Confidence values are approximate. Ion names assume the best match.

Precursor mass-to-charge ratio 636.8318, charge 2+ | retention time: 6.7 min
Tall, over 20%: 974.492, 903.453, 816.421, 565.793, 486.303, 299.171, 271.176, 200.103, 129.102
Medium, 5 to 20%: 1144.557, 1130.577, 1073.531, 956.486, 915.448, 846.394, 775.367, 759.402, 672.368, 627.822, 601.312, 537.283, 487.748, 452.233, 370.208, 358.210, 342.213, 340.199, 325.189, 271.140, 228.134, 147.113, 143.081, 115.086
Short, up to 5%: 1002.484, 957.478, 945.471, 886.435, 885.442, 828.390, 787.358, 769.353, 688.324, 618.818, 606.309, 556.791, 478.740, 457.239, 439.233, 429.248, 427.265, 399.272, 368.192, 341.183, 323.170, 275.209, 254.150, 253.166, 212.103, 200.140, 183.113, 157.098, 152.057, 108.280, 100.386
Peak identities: y1 +K at 147.113, y2 +K at 275.209, y4 +PN at 486.303, y6 +GE at 672.368, y7 +S at 759.402, y8 +G at 816.421, y9 +S at 903.453, y9++ at 452.233, y10 +A at 974.492, y10++ at 487.748, y11++ +V at 537.283, y12 +G at 1130.577, y12++ at 565.793, y13++ +A at 601.312, b2 +AA at 143.081, b3 +G at 200.103, b4 +V at 299.171, b5 +A at 370.208, b6 +S at 457.239, b10 at 787.358, y1-H2O at 129.102, y9-H2O at 885.442, y10-H2O at 956.486, y10-H2O++ at 478.740, y12-H2O++ at 556.791, b6-H2O at 439.233, b10-H2O at 769.353, a2 at 115.086, a4 at 271.176, a5 at 342.213, a6 at 429.248, precursor-H2O++ at 627.822, internal GV at 157.098, internal PN at 212.103, internal AGV at 228.134, internal PNK at 340.199
Proposed peptide: AAGVASGSGEPNKK
Posterior probability: 99%
PTMs: none
Calculated mass: 1271.6470 Da
Explained intensity: 81%
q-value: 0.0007
Observed mass: 1271.649 Da
Residues whose order the peaks leave open: G9-E10, P11-N12

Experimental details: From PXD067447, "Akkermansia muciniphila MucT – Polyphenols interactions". Organism(s): Akkermansia muciniphila ATCC BAA-835. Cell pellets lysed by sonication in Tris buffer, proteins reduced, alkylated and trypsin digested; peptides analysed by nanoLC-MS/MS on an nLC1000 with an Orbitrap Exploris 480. Sample details: strain: MucT (ATCC BAA-835); material: cells; medium: basal medium; treatment: vehicle control; time: 12 h. Peptides were generated by digestion with trypsin. The fragmentation method was HCD, and the measurements were made on Orbitrap Exploris 480.